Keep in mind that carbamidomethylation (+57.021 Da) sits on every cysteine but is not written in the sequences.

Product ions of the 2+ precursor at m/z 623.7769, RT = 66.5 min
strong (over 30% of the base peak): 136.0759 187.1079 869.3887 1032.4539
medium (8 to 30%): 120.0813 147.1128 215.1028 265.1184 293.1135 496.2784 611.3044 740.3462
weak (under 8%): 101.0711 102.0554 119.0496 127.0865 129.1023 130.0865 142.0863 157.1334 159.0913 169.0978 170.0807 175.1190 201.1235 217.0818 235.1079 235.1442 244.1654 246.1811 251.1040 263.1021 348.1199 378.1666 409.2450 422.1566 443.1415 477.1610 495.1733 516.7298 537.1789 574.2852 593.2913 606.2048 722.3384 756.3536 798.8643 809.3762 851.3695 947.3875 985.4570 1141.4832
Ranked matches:
- DVYEEDSYVK (99%)
Modified residues: none | Precursor error: -0.7 ppm | Intensity explained: 84% | Bond coverage: 8 of 9 | From protein: Proto-oncogene tyrosine-protein kinase receptor Ret (RET, P07949) | Measured neutral mass: 1245.539 Da | Residues the ladder does not order: D1-V2
Fragment annotation: 147.1128: y1; 246.1811: y2; 409.2450: y3; 496.2784: y4; 611.3044: y5; 740.3462: y6; 869.3887: y7; 1032.4539: y8; 516.7298: y8 2+; 215.1028: b2; 378.1666: b3; 129.1023: y1-H2O; 130.0865: y1-NH3; 593.2913: y5-H2O; 722.3384: y6-H2O; 187.1079: a2; 251.1040: int(SY); 265.1184: int(YE-CO); 293.1135: int(YE); 422.1566: int(YEE); 495.1733: int(EDSY); 537.1789: int(YEED); 102.0554: E immonium; 136.0759: Y immonium

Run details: The material is from Homo sapiens. Digest: trypsin. Peptides were fragmented with HCD.